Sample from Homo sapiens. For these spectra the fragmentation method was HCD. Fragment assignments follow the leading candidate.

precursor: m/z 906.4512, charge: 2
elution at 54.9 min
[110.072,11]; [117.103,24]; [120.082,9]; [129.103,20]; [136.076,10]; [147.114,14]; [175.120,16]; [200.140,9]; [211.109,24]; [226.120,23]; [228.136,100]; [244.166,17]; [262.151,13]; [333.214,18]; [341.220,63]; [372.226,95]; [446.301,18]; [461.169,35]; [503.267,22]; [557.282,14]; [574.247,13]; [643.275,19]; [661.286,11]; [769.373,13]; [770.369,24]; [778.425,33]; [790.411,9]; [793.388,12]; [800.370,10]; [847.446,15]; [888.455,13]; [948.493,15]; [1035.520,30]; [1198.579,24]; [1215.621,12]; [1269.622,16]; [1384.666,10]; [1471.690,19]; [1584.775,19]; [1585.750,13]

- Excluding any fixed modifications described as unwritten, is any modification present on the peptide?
  No, none to report.

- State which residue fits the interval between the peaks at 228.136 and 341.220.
  The observed gap, 113.084, agrees with the residue mass of leucine or isoleucine (L/I), 113.084.

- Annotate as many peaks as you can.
  y1 at 147.114; y3 at 372.226; y4 at 503.267; y7 at 790.411; y8 at 847.446; y9 at 948.493; y10 at 1035.520; y11 at 1198.579; y12 at 1269.622; y13 at 1384.666; y14 at 1471.690; y15 at 1584.775; b2 at 228.136; b3 at 341.220; y1-H2O at 129.103; b2-NH3 at 211.109; a2 at 200.140; internal PQ at 226.120; imm(Y) at 136.076

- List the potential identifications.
  1. VQLSDAYSTGSSLMPQK (90%)

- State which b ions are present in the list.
  b2 and b3.

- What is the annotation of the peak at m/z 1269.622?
  Identity of m/z 1269.622: y12 - the last 12 residues (AYSTGSSLMPQK), charge 1+.

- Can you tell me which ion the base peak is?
  m/z 228.136 is assigned as b2, that is, the first 2 residues (VQ), charge 1+.